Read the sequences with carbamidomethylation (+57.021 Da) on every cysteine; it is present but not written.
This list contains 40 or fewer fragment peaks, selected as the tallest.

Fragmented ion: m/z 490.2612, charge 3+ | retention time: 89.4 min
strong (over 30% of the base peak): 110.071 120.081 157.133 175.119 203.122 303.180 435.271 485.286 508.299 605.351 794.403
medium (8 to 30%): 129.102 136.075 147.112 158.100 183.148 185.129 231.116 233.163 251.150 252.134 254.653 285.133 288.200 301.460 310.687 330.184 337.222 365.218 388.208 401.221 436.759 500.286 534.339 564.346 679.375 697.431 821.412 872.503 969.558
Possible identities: {"LHHFLGDDVFLR": "99%"}
PTMs: none; Theoretical neutral mass: 1467.7623 Da; Precursor mass error: -0.3 ppm; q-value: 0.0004; Stretches of unproven order: L1-H2, F4-L5, G6-D8
Peak assignments: 110.071 [imm H], 120.081 [imm F], 175.119 [y1], 251.150 [b2], 288.200 [y2], 388.208 [b3], 435.271 [y3], 534.339 [y4], 821.412 [y7]

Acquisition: Source organism: Sus scrofa domesticus. Enzyme used for proteolysis: trypsin. The instrument was Q Exactive HF, and the fragmentation method was HCD.